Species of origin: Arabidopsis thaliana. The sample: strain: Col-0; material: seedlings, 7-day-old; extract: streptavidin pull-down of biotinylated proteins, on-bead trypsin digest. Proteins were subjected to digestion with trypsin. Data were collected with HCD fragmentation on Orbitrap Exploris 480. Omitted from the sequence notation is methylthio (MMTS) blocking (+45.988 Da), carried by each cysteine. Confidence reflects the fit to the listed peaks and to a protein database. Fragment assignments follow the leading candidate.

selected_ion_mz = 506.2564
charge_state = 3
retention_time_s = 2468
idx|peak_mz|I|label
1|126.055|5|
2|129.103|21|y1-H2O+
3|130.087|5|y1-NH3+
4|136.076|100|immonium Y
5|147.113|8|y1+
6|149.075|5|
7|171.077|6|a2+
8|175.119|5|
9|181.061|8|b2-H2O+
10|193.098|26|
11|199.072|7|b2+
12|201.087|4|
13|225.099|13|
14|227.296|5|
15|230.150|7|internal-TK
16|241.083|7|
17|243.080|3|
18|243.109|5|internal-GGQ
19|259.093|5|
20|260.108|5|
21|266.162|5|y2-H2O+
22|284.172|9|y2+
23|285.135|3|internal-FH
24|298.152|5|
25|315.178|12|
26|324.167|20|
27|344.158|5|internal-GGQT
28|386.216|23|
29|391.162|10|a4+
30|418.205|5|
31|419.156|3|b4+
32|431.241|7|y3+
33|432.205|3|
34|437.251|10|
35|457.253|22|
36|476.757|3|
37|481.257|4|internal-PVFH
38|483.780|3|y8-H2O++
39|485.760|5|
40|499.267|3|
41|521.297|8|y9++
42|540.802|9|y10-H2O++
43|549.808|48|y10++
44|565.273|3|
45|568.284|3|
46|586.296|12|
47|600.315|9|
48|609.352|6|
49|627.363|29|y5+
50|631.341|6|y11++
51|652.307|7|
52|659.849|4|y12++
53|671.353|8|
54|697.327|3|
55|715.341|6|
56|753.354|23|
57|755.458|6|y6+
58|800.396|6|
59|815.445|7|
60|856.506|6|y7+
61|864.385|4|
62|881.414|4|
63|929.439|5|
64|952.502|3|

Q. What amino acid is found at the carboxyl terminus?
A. Lysine, written K.

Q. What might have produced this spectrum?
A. [Gln->pyro-Glu]-QSGYGGQTKPVFHK
How sure: 99%

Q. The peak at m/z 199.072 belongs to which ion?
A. m/z 199.072 is assigned as b2+, that is, the first 2 residues (QS), charge 1+.

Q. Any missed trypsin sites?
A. None were missed.

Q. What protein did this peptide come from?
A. Large ribosomal subunit protein eL42z/eL42y (RPL36AA, O23290), residues 47 to 60 (shared; other genes: 3).

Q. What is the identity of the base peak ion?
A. The ion observed at m/z 136.076 is immonium Y. It represents the immonium ion of tyrosine.